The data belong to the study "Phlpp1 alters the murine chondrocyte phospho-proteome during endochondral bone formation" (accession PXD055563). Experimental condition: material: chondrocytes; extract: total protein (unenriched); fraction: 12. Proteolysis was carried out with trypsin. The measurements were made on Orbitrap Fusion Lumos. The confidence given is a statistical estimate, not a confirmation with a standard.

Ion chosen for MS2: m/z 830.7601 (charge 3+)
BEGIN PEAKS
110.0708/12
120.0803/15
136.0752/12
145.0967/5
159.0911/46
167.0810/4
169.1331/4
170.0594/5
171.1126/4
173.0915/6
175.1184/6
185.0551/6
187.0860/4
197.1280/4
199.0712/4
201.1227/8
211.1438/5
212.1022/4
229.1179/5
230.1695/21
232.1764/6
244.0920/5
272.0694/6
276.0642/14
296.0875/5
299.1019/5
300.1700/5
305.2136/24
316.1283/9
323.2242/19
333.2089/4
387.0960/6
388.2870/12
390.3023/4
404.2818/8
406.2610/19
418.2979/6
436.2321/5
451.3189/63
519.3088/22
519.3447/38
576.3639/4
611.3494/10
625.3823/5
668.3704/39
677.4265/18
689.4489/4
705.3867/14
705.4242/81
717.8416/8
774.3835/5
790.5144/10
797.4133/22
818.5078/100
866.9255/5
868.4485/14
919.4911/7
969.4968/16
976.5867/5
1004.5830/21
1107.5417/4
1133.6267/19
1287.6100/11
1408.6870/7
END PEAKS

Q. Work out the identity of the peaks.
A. 451.3189 = y1 +K(+304.21), 611.3494 = y2 +C(+57.02), 668.3704 = y3 +G, 797.4133 = y4 +E, 868.4485 = y5 +A, 969.4968 = y6 +T, 406.2610 = b1 +(+304.21)-T, 519.3447 = b2 +L, 705.4242 = b3 +W, 818.5078 = b4 +L, 1004.5830 = b5 +W, 1133.6267 = b6 +E, 1408.6870 = b8 +C(+57.02)D, 677.4265 = a3, 790.5144 = a4, 976.5867 = a5, 145.0967 = internal-TA-CO, 173.0915 = internal-TA, 201.1227 = internal-DI-CO, 229.1179 = internal-DI, 276.0642 = internal-C(+57.02)D, 300.1700 = internal-LW, 316.1283 = internal-WE, 159.0911 = W immonium, 305.2136 = cleaved tag

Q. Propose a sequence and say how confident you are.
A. (+304.21)-TLWLWEC(+57.02)DITAEGC(+57.02)K(+304.21) (high)